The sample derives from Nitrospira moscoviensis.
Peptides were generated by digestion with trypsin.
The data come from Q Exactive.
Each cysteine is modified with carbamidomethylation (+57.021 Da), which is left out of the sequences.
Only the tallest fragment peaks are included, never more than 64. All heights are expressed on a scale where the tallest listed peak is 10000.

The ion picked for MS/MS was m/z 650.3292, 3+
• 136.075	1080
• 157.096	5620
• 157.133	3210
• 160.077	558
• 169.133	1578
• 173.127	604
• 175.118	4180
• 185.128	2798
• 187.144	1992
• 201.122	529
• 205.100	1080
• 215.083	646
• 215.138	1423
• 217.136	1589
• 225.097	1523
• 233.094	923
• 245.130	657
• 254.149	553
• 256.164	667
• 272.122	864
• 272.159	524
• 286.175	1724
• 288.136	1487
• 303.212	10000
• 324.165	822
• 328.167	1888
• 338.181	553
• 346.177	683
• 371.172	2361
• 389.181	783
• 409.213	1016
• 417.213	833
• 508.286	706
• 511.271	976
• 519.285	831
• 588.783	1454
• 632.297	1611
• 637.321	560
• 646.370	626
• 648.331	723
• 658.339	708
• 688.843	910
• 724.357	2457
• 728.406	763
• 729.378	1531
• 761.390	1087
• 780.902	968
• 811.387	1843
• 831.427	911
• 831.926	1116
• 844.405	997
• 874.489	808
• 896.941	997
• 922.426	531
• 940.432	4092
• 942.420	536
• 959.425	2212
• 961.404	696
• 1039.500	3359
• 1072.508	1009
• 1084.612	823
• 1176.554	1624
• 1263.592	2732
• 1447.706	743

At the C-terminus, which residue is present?
Arginine, i.e. R.

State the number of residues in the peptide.
It contains 16 residues.

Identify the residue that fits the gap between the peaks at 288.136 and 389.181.
The interval measures 101.045 and matches threonine (T), residue mass 101.048.

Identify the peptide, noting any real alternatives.
(+43.01)-IMTIAISHVEYETDKR
Reliability: fairly confident

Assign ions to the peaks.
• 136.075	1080 imm. Y
• 157.096	5620 b1
• 157.133	3210 internal-IA-CO
• 160.077	558 unknown
• 169.133	1578 unknown
• 173.127	604 internal-IS-CO
• 175.118	4180 y1
• 185.128	2798 internal-IA
• 187.144	1992 internal-TI-CO
• 201.122	529 internal-IS
• 205.100	1080 internal-MT-CO
• 215.083	646 internal-MT-H2O
• 215.138	1423 internal-TI
• 217.136	1589 unknown
• 225.097	1523 internal-SH
• 233.094	923 internal-MT
• 245.130	657 unknown
• 254.149	553 internal-AIS-H2O
• 256.164	667 unknown
• 272.122	864 unknown
• 272.159	524 internal-AIS
• 286.175	1724 internal-TIA
• 288.136	1487 b2
• 303.212	10000 y2
• 324.165	822 internal-SHV
• 328.167	1888 internal-MTI-H2O
• 338.181	553 internal-ISH
• 346.177	683 internal-MTI
• 371.172	2361 b3-H2O
• 389.181	783 b3
• 409.213	1016 unknown
• 417.213	833 internal-MTIA
• 508.286	706 unknown
• 511.271	976 unknown
• 519.285	831 y4
• 588.783	1454 y9^2
• 632.297	1611 y10^2
• 637.321	560 unknown
• 646.370	626 unknown
• 648.331	723 y5
• 658.339	708 unknown
• 688.843	910 y11^2
• 724.357	2457 y12^2
• 728.406	763 unknown
• 729.378	1531 unknown
• 761.390	1087 unknown
• 780.902	968 y13^2
• 811.387	1843 y6
• 831.427	911 y14^2
• 831.926	1116 y14^2 iso1
• 844.405	997 unknown
• 874.489	808 unknown
• 896.941	997 y15^2
• 922.426	531 y7-H2O
• 940.432	4092 y7
• 942.420	536 unknown
• 959.425	2212 unknown
• 961.404	696 unknown
• 1039.500	3359 y8
• 1072.508	1009 unknown
• 1084.612	823 unknown
• 1176.554	1624 y9
• 1263.592	2732 y10
• 1447.706	743 y12

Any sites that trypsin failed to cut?
1, namely after K15.